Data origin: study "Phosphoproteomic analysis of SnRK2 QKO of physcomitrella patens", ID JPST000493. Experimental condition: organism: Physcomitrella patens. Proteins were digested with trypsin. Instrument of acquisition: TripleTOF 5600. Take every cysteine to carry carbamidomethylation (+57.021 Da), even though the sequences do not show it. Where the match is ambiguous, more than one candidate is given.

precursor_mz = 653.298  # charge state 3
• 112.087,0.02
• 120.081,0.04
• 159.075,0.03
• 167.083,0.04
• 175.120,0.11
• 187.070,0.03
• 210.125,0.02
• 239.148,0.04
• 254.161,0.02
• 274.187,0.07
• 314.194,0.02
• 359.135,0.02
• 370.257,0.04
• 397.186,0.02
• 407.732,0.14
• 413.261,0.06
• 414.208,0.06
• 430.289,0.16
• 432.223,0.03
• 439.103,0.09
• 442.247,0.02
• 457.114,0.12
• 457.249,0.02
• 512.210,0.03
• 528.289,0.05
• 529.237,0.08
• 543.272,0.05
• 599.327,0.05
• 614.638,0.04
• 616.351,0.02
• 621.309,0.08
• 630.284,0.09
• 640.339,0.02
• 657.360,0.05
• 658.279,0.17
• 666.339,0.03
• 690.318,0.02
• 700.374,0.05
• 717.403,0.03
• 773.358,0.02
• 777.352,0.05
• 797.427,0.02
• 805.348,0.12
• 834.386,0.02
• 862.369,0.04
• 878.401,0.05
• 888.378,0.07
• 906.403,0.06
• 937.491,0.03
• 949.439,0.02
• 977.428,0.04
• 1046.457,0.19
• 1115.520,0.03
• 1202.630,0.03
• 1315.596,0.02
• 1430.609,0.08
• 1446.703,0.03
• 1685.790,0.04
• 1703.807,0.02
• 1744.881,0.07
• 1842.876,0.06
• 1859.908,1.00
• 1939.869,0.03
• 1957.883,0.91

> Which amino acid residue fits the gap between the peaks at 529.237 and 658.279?
The difference is 129.042, which corresponds to glutamate (E), residue mass 129.043.

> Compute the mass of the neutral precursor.
1956.872 Da, from (m/z − 1.00728) × 3.

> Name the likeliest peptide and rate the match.
DAARDEFTAS(ph)PTADVRR
Probability correct: 99%

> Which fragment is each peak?
1957.883 parent+; 1046.457 b10-H3PO4+; 658.279 b6+; 430.289 y3+; 407.732 y7++; 805.348 b7+; 175.120 y1+; 630.284 a6+; 529.237 b5+; 1430.609 b14-H3PO4+; 888.378 b8-H2O+; 1744.881 y16-H3PO4+; 906.403 b8+; 1842.876 y16+; 413.261 y3-NH3+; 414.208 b4+; 878.401 a8+; 700.374 y6-NH3+; 777.352 a7+; 599.327 y5-NH3+; 528.289 y4-NH3+; 120.081 immonium F; 977.428 b9+; 1685.790 b16-H3PO4+; 717.403 y6+; 666.339 y12-H3PO4++; 187.070 b2+; 159.075 a2+; 512.210 b5-NH3+; 1446.703 y13-H3PO4+; 1202.630 y11-H3PO4+; 397.186 b4-NH3+; 442.247 y8-H3PO4++; 616.351 y5+; 112.087 immonium R-NH3; 1315.596 b13-H3PO4+; 797.427 y7-NH3+; 949.439 a9+; 640.339 internal PTADVR; 314.194 y2-NH3+

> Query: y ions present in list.
y1, y3, y5, y6, y7 and y16.